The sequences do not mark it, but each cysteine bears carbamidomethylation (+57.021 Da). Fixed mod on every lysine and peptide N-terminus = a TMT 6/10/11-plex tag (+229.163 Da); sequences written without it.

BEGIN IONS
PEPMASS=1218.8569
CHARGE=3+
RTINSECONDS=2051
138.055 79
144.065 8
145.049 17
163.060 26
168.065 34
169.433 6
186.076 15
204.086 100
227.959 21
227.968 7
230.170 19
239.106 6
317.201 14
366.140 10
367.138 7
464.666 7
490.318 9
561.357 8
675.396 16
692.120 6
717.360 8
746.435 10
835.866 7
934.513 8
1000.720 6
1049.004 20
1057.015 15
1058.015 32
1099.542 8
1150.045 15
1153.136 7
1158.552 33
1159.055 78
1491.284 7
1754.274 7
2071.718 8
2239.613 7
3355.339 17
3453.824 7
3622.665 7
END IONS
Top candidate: SPSSETCSN[Glycan:HexNAc2Hex7]STANANK as its M+1 isotope (prob. 90%)
Chemical formula: C136[13C]8H239N25[15N]2O79S
Calculated mass: 3652.5444 Da
Intensity explained: 65%
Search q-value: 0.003
Protein: LP01634p (Dmel\CG9568, Q9VLF4)
Assigned peaks: y2 (490.318) | y3 (561.357) | y4 (675.396) | y5 (746.435) | y7 (934.513) | b1 (317.201) | b5 (717.360) | HexNAc fragment oxonium (138.055) | HexNAc fragment oxonium (144.065) | HexNAc-2H2O oxonium (168.065) | HexNAc-H2O oxonium (186.076) | HexNAc oxonium (204.086) | HexHexNAc oxonium (366.140) | Y0²⁺ (1057.015) | Y1²⁺ (1158.552) | whole tag (230.170) | Y1²⁺ isotope (1159.055)

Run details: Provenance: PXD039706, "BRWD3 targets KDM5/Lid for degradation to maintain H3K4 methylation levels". Species: Drosophila melanogaster. Sample details: material: embryos; time: 18-24 h after egg laying; extract: anti-HA immunoprecipitation; mixed conditions: BRWD3-HA IP and Oregon-R control IP, 3 replicates each. Digestion: trypsin. Instrument = Orbitrap Fusion; fragmentation = HCD.